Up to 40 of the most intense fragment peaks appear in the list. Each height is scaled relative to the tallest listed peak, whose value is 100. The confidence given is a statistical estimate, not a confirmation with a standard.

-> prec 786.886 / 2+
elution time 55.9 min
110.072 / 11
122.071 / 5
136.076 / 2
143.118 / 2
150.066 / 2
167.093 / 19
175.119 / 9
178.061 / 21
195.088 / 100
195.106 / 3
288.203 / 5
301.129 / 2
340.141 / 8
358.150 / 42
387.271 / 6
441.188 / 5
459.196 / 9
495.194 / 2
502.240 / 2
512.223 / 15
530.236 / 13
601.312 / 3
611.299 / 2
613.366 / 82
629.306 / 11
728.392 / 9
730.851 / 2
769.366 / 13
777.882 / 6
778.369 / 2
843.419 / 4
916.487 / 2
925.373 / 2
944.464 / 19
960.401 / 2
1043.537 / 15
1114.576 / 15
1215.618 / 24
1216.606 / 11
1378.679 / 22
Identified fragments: 175.12 -> y1 +R | 288.20 -> y2 +I | 387.27 -> y3 +V | 613.37 -> y5 +PE | 728.39 -> y6 +D | 843.42 -> y7 +D | 944.46 -> y8 +T | 1043.54 -> y9 +V | 1114.58 -> y10 +A | 1215.62 -> y11 +T | 1378.68 -> y12 +Y | 195.09 -> b2 +GH | 358.15 -> b3 +Y | 459.20 -> b4 +T | 530.24 -> b5 +A | 629.31 -> b6 +V | 960.40 -> b9 +TDD | 340.14 -> b3-H2O | 441.19 -> b4-H2O | 512.22 -> b5-H2O | 611.30 -> b6-H2O | 167.09 -> a2 | 502.24 -> a5 | 601.31 -> a6 | 777.88 -> precursor-H2O++ | 778.37 -> precursor-NH3++ | 301.13 -> int HY | 110.07 -> imm H | 136.08 -> imm Y
Ranked matches: {"GHYTAVTDDPEVIR": "very high, 99%"}
Calculated mass: 1571.7580 Da; Explained intensity: 88%; Bond coverage: 11 of 13; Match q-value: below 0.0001; Observed mass: 1571.757 Da; Residues whose order the peaks leave open: G1-H2, P10-E11

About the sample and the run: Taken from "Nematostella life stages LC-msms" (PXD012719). Origin (species): Nematostella vectensis. enzyme=trypsin. Instrument used: Q Exactive. Fragmentation used: HCD.